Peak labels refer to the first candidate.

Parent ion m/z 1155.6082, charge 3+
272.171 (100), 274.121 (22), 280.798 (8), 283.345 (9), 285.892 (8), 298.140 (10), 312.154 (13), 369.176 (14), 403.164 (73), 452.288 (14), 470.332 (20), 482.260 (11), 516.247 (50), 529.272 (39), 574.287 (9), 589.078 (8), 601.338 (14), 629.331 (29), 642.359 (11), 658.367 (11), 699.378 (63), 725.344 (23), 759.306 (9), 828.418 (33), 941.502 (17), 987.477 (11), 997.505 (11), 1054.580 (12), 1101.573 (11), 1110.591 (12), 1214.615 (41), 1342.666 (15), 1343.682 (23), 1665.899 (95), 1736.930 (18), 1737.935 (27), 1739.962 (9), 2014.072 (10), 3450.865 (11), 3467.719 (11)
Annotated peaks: 272.171 -> y2, 274.121 -> b2, 298.140 -> int(PEA), 369.176 -> int(PEAA), 403.164 -> b3, 452.288 -> int(PLLQ), 482.260 -> int(PEAAI), 516.247 -> b4, 529.272 -> y5, 601.338 -> a5, 629.331 -> b5, 642.359 -> y6, 699.378 -> y7, 828.418 -> y8, 941.502 -> y9, 997.505 -> b9, 1054.580 -> y10, 1110.591 -> b10, 1214.615 -> y11, 1342.666 -> y12, 1665.899 -> y15, 1736.930 -> y16, 1737.935 -> y16 iso1
Assignment: IC(+57.02)ELLPEAAINEVYLAPLLQC(+57.02)LIEGLGAEPR [99%]
Elemental formula: C155H254N38O47S2 | Calculated monoisotopic mass: 3463.8095 Da | Precursor error: -1.9 ppm | Backbone bonds with an ion: 17 of 30 | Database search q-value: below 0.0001

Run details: The biological source of the sample is Dicentrarchus labrax. Enzymatic digestion was performed using trypsin. Instrument used: Q Exactive.